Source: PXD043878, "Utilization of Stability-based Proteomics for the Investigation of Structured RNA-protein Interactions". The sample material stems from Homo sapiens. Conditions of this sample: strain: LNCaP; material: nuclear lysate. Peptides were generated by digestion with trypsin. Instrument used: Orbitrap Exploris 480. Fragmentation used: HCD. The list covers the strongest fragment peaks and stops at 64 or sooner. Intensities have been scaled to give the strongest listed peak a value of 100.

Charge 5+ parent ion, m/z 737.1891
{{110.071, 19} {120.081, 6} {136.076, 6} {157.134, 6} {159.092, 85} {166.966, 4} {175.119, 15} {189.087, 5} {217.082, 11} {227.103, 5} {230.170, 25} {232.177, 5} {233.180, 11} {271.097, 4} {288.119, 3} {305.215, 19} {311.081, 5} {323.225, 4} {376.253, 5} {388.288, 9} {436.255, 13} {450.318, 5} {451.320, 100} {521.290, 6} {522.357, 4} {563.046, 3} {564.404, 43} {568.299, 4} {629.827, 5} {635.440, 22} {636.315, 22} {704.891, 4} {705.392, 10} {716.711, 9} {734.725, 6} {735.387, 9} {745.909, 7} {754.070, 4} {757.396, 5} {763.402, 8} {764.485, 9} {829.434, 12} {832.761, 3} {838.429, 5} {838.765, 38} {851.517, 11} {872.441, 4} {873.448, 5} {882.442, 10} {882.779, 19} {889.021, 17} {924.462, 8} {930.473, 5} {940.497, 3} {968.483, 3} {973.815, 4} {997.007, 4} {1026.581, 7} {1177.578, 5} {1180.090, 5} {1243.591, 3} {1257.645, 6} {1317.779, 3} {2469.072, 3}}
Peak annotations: 110.071 (imm. H) | 159.092 (imm. W) | 189.087 (int. SE-CO) | 217.082 (int. SE) | 227.103 (int. PE) | 288.119 (int. SEA) | 305.215 (cleaved tag) | 451.320 (y1) | 521.290 (b2) | 564.404 (y2) | 635.440 (y3) | 636.315 (b3) | 735.387 (b4) | 745.909 (b8 2+) | 763.402 (b16 3+) | 764.485 (y4) | 838.765 (b18 3+) | 851.517 (y5) | 872.441 (b5) | 882.442 (b19 3+) | 882.779 (b19 3+ 13C) | 1257.645 (b18 2+)
Proposed sequence: (tmtpro)-TDDVHAK(tmtpro)DNTRPGANSPEMWSEAIK(tmtpro)
ID confidence: 99%
Modified residues: a TMTpro tag on the N-terminus, a TMTpro tag on K7 and a TMTpro tag on K25
Calculated mass: 3680.9038 Da
Precursor mass error: +1.4 ppm
Bonds covered: 13 of 24
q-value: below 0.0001
From protein: ATP-dependent RNA helicase DDX1 (DDX1, Q92499)
Protein positions: 466-490
Measured neutral mass: 3680.909 Da
Stretches of unproven order: T1-D2, A6-D8, N9-S16, P17-E18